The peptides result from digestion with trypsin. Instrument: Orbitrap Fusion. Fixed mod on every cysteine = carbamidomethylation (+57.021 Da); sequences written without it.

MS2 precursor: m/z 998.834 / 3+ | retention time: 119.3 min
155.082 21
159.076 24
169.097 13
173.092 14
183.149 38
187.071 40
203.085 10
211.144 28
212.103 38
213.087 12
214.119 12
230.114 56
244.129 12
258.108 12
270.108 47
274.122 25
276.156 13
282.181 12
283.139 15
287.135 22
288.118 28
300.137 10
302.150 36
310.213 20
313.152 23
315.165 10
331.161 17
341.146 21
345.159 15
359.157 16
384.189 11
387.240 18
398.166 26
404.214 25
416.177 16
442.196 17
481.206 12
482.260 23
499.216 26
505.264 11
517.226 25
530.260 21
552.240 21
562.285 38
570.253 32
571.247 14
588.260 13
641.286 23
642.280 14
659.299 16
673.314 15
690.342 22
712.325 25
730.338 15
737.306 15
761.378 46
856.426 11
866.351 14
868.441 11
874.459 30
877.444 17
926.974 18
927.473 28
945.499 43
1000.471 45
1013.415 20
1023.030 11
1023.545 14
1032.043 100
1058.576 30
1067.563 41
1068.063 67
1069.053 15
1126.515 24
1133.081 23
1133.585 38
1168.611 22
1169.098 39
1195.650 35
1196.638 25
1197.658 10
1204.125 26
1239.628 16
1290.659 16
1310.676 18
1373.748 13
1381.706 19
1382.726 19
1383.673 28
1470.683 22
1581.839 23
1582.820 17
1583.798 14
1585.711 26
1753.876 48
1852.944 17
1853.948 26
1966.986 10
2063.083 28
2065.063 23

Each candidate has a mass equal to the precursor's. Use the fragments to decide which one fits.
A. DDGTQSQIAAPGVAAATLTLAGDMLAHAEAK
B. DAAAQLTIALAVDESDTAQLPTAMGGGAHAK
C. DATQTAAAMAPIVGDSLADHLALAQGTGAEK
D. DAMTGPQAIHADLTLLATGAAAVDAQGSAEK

The answer is C, DATQTAAAMAPIVGDSLADHLALAQGTGAEK.

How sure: 99%
Interpreted peaks: 276.156 = y2 | 404.214 = y4 | 505.264 = y5 | 562.285 = y6 | 690.342 = y7 | 761.378 = y8 | 874.459 = y9 | 945.499 = y10 | 1058.576 = y11 | 1195.650 = y12 | 1310.676 = y13 | 1381.706 = y14 | 1581.839 = y16 | 1753.876 = y18 | 877.444 = y18++ | 1852.944 = y19 | 926.974 = y19++ | 2063.083 = y21 | 1032.043 = y21++ | 1067.563 = y22++ | 1133.081 = y23++ | 1168.611 = y24++ | 1204.125 = y25++ | 1239.628 = y26++ | 187.071 = b2 | 288.118 = b3 | 416.177 = b4 | 517.226 = b5 | 588.260 = b6 | 659.299 = b7 | 730.338 = b8 | 244.129 = y5-H2O++ | 673.314 = y7-NH3 | 868.441 = y18-H2O++ | 1023.030 = y21-H2O++ | 270.108 = b3-H2O | 398.166 = b4-H2O | 499.216 = b5-H2O | 570.253 = b6-H2O | 641.286 = b7-H2O | 642.280 = b7-NH3 | 712.325 = b8-H2O | 159.076 = a2 | 155.082 = int(AT-H2O) | 169.097 = int(AP) | 173.092 = int(AT) | 183.149 = int(PI-CO) | 203.085 = int(AM) | 211.144 = int(PI) | 212.103 = int(TQ-H2O) | 214.119 = int(AAA) | 230.114 = int(TQ) | 258.108 = int(GAE) | 274.122 = int(AAM) | 282.181 = int(API) | 287.135 = int(QGT) | 300.137 = int(MAP) | 310.213 = int(PIV) | 313.152 = int(TQT-H2O) | 315.165 = int(TAAA) | 331.161 = int(TQT) | 345.159 = int(AAAM) | 359.157 = int(VGDS) | 482.260 = int(PIVGD) | 927.473 = y19++ isotope | 1068.063 = y22++ isotope | 1133.585 = y23++ isotope | 1853.948 = y19 isotope